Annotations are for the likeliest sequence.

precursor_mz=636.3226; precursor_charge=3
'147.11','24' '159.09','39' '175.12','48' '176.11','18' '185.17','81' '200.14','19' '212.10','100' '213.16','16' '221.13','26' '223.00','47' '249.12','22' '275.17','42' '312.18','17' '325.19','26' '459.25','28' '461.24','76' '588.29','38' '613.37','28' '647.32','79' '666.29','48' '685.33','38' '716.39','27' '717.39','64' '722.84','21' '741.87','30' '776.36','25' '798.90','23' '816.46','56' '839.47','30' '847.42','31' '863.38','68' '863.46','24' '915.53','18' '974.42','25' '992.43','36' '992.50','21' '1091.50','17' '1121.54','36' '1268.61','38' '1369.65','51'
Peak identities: 647.32 is y6, 461.24 is y5, 717.39 is b6, 816.46 is b7, 275.17 is y3, 159.09 is immonium W, 992.43 is y9, 776.36 is y7, 974.42 is y9-H2O, 147.11 is y1, 200.14 is y2-H2O, 915.53 is b8, 1091.50 is y10
Candidate: LKFNVDVVESEWGEGAK - very strong
Chemical formula: C86H131N21O28; Monoisotopic mass: 1905.9472 Da; Cleavages seen: 8 of 16; Species: Cajanus cajan; Observed mass: 1905.946 Da
Apparently also in the isolation window: VIPNLTFEEFKEFHR (3+), giving 175.12 is y1, 213.16 is b2, 312.18 is y2, 459.25 is y3, 588.29 is y4, 716.39 is y5, 1121.54 is y8, 1268.61 is y9, 1369.65 is y10

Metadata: Sample organism: Cajanus cajan. Conditions of this sample: material: leaf. The proteins had been digested by trypsin. The mass spectrometer was Q Exactive HF.